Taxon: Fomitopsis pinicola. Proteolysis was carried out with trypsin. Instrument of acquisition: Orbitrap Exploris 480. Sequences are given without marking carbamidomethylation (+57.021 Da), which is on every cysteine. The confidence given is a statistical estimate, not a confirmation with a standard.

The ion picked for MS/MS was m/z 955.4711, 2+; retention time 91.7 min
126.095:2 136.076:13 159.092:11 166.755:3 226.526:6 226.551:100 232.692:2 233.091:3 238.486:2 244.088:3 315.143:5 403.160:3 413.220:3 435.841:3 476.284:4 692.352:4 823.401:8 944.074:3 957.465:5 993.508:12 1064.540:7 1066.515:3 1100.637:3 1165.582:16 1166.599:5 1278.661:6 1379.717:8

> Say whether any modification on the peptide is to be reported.
No reportable modification.

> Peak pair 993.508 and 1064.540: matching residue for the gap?
gap=71.032; residue=alanine (A); residue mass=71.037

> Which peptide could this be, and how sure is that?
* TDWQTLTAGIMTDTTVR: 0.99

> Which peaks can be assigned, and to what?
159.09 imm(W), 403.16 b3, 476.28 y4, 692.35 y6, 823.40 y7, 993.51 y9, 1064.54 y10, 1165.58 y11, 1278.66 y12, 1379.72 y13